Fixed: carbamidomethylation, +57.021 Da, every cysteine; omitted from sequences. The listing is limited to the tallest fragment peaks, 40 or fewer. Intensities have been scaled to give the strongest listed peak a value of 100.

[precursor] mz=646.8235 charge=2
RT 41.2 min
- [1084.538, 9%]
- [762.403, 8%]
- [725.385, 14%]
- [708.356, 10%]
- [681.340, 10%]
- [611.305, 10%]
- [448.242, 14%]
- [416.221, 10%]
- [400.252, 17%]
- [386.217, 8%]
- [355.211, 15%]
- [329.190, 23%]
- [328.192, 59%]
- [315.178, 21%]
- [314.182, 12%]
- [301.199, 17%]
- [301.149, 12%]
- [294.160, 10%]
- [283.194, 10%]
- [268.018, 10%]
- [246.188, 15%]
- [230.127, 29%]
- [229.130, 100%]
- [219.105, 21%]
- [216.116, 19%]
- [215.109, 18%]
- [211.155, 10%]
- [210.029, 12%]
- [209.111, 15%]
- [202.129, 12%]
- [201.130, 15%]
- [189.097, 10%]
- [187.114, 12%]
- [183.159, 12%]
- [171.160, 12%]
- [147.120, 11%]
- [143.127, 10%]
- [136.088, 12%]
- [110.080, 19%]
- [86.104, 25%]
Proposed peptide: not identified
Measured neutral mass: 1291.632 Da

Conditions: Sample conditions: organism: Helicobacter pylori. The proteins had been digested by trypsin.